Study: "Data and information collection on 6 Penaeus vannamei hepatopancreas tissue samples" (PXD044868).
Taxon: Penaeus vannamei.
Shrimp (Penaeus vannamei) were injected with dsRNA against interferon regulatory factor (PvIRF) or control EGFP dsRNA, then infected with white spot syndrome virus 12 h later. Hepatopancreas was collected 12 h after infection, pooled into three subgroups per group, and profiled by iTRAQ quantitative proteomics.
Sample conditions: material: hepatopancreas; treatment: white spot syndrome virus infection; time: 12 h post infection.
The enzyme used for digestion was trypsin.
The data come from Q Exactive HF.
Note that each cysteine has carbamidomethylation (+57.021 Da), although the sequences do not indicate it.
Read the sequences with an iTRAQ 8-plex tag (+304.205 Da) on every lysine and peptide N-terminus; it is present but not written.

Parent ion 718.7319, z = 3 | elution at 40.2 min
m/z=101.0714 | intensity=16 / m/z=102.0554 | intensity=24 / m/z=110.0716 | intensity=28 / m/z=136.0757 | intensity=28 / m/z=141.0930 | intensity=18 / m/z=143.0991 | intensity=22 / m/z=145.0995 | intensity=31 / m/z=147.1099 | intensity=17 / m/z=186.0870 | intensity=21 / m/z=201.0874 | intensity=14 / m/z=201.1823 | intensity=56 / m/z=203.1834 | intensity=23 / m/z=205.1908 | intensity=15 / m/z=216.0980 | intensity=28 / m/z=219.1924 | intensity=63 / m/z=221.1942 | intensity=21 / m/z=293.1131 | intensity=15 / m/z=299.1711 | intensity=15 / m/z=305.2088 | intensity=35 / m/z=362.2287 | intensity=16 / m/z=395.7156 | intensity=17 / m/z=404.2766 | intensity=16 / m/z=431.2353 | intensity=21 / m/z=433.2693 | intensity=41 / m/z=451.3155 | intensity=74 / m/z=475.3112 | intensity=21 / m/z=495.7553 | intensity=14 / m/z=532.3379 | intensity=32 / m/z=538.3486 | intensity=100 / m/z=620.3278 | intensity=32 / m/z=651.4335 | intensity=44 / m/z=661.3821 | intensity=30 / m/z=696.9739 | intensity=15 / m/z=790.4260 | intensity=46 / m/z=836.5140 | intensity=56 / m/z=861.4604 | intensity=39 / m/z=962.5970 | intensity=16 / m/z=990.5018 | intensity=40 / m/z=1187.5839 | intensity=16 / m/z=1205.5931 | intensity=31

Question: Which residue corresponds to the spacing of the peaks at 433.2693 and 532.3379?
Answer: It works out to 99.0686, which fits valine (V) (residue mass 99.0684).

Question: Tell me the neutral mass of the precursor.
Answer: Applying (m/z − 1.00728) × 3 yields 2153.174 Da.

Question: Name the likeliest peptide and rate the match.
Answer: QVEEAESQIGQLSK
Certainty: confident

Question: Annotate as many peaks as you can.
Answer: 451.3155 y1, 538.3486 y2, 651.4335 y3, 836.5140 y5, 433.2693 b1, 532.3379 b2, 661.3821 b3, 790.4260 b4, 861.4604 b5, 990.5018 b6, 1205.5931 b8, 1187.5839 b8-H2O, 186.0870 internal GQ, 201.0874 internal EA, 216.0980 internal SQ, 299.1711 internal QIG, 101.0714 immonium Q, 102.0554 immonium E